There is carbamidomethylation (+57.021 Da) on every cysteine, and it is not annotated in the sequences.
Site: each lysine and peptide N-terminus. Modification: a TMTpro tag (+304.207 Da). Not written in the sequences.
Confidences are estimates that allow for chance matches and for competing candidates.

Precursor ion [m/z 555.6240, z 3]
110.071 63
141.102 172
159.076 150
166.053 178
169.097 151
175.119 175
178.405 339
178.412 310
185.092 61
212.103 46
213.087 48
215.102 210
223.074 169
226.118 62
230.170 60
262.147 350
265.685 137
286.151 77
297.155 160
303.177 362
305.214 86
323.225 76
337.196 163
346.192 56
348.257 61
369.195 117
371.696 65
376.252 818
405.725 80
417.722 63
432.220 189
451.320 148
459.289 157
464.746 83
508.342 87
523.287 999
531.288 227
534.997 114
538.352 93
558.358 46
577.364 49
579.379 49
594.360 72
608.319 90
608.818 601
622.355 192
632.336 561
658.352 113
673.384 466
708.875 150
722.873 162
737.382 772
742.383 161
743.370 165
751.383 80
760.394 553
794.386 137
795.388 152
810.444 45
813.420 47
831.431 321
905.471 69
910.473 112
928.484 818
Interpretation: AM[+15.9949]VDPAQTVEQR [99%]
Formula: C63[13C]7H118N18[15N]2O24S; Mass error: -1.3 ppm; Intensity explained: 65%; Cleavages seen: 11 of 11; Species: Homo sapiens; Neutral mass: 1663.850 Da; Order taken from the database: none
Fragment ions:
141.102: int PA-CO
169.097: int PA
175.119: y1
185.092: int DP-CO
213.087: int DP
215.102: int VD
286.151: y2-NH3
297.155: int PAQ
303.177: y2
305.214: whole tag
348.257: a1
371.696: y6-H2O++
376.252: b1
432.220: y3
459.289: b2-CH4SO
464.746: y8++
523.287: b2
531.288: y4
558.358: b3-CH4SO
594.360: a3
622.355: b3
632.336: y5
673.384: b4-CH4SO
737.382: b4
742.383: y6-H2O
743.370: y6-NH3
760.394: y6
813.420: y7-H2O
831.431: y7
905.471: b6
910.473: y8-H2O
928.484: y8

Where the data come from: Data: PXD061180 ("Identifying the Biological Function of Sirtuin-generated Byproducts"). Species sampled: Homo sapiens. Proteins were subjected to digestion with trypsin. Fragmentation: HCD; instrument: Orbitrap Fusion Lumos.